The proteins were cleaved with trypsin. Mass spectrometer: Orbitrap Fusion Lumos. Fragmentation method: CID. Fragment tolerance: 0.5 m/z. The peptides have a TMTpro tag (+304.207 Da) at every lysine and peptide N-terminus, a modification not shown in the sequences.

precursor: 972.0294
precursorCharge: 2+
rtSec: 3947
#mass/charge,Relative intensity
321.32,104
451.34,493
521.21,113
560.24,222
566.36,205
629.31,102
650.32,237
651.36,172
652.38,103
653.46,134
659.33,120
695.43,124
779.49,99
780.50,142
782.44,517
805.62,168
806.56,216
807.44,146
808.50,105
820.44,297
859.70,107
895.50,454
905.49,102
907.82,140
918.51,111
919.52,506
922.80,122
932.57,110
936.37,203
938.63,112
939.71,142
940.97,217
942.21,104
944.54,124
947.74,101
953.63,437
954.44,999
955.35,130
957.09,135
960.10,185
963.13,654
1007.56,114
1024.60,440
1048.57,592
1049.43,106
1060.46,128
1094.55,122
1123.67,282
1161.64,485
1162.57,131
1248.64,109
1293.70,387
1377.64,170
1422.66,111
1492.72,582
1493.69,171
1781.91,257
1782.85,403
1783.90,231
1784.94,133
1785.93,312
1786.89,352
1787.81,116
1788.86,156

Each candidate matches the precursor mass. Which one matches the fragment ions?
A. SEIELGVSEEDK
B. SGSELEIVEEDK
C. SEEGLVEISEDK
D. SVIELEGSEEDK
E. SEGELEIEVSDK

Choice C (SEEGLVEISEDK).

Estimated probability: 0.99
Interpreted peaks: 451.34 = y1; 521.21 = b2; 566.36 = y2; 650.32 = b3; 695.43 = y3; 782.44 = y4; 820.44 = b5; 895.50 = y5; 919.52 = b6; 963.13 = p-18^2+; 1007.56 = y6-17; 1024.60 = y6; 1048.57 = b7; 1049.43 = b7 M+1; 1123.67 = y7; 1161.64 = b8; 1162.57 = b8 M+1; 1248.64 = b9; 1293.70 = y9; 1377.64 = b10; 1422.66 = y10; 1492.72 = b11; 1493.69 = b11 M+1